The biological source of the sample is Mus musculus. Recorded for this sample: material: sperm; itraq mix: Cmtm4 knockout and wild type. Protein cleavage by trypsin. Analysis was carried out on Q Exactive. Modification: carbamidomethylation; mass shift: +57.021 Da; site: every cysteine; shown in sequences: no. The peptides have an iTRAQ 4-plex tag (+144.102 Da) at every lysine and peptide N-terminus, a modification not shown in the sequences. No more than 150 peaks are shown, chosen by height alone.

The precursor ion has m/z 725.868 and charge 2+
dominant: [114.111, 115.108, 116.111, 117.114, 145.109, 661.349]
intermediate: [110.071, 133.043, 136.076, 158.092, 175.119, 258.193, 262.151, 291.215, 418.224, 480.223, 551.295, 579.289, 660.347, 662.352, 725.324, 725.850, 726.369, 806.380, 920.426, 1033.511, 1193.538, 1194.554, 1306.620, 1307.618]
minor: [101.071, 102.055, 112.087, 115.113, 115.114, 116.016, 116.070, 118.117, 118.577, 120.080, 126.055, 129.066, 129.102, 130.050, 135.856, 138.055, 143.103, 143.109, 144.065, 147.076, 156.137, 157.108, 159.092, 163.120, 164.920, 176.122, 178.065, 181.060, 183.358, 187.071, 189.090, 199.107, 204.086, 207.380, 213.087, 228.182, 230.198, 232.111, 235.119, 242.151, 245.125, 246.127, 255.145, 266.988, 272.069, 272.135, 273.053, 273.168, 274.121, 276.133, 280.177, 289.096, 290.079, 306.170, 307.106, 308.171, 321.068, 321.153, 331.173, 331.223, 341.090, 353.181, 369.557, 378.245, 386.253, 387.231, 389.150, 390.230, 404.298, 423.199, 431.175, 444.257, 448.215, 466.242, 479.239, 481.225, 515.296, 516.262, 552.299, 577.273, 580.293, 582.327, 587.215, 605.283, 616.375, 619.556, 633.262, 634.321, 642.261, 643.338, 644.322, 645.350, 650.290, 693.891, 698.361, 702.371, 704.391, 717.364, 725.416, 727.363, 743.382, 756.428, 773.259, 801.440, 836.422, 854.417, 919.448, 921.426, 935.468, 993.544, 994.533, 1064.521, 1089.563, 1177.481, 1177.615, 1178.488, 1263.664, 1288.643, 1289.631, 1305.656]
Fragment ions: 102.06 is Imm-E, 112.09 is Imm-R-NH3, 114.11 is reporter ion, 115.11 is reporter ion, 115.11 is reporter ion, 115.11 is reporter ion, 116.11 is reporter ion, 117.11 is reporter ion, 118.12 is reporter ion iso1, 133.04 is Imm-C(cam), 145.11 is whole tag, 157.11 is y1-H2O, 158.09 is y1-NH3, 175.12 is y1, 176.12 is y1 iso1, 230.20 is a1, 245.13 is y2-NH3, 258.19 is b1, 262.15 is y2, 389.15 is internal CVE, 390.23 is a2, 418.22 is b2, 633.26 is y5-NH3, 645.35 is b4, 650.29 is y5, 702.37 is b5, 801.44 is b6, 806.38 is y7, 920.43 is y8, 921.43 is y8 iso1, 1033.51 is y9, 1193.54 is y10
Ranked matches: {"ICLNGVCVESR": "very high, 99%"}
Calculated monoisotopic mass: 1449.7190 Da
Intensity explained: 42%